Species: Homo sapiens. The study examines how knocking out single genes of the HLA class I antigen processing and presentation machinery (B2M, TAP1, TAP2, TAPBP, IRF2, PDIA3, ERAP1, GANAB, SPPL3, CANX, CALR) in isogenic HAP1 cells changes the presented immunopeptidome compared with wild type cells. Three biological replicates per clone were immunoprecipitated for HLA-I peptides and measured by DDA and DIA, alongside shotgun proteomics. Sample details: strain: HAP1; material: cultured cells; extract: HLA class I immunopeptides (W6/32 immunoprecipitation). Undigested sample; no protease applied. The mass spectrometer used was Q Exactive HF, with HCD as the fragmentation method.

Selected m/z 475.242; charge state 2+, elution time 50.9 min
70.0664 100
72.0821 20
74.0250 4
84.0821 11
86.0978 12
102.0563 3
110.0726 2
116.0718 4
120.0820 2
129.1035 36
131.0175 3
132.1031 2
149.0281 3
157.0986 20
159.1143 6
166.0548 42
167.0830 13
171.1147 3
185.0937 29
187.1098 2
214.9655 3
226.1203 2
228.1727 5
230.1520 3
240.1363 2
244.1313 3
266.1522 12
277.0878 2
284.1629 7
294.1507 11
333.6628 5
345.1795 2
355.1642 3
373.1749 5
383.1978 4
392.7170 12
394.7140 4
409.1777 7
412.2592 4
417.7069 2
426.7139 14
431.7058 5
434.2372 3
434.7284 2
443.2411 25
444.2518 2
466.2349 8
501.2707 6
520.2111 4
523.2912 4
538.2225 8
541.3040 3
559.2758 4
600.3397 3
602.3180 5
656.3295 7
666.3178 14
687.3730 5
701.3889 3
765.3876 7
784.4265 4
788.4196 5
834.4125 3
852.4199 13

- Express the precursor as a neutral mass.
  By the relation M = (m/z − 1.00728) × 2, M is 948.469 Da.

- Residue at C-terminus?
  That is methionine (M).

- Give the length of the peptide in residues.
  Its length is 8 residues.

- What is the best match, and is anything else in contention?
  PSVKEDKM[+15.9949]
Estimated confidence: near certain, 99%

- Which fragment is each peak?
  70.0664 immonium P | 72.0821 immonium V | 84.0821 immonium K-NH3 | 102.0563 immonium E | 157.0986 a2 | 159.1143 internal-SV-CO | 166.0548 y1 | 167.0830 b2-H2O | 185.0937 b2 | 187.1098 internal-SV | 228.1727 internal-VK | 230.1520 y2-CH4SO | 244.1313 internal-DK | 266.1522 b3-H2O | 284.1629 b3 | 294.1507 y2 | 333.6628 y5^2+ | 345.1795 y3-CH4SO | 355.1642 internal-KED-H2O | 373.1749 internal-KED | 383.1978 y6^2+ | 392.7170 b7^2+ | 394.7140 y7-CH4SO^2+ | 409.1777 y3 | 412.2592 b4 | 417.7069 y7-H2O^2+ | 426.7139 y7^2+ | 443.2411 precursor-CH4SO^2+ | 444.2518 internal-SVKE | 466.2349 precursor-H2O^2+ | 501.2707 internal-KEDK | 520.2111 y4-H2O | 523.2912 b5-H2O | 538.2225 y4 | 541.3040 b5 | 602.3180 y5-CH4SO | 656.3295 b6 | 666.3178 y5 | 701.3889 y6-CH4SO | 765.3876 y6 | 784.4265 b7 | 788.4196 y7-CH4SO | 834.4125 y7-H2O | 852.4199 y7

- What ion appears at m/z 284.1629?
  At m/z 284.1629: b3, corresponding to the first 3 residues (PSV), charge 1+.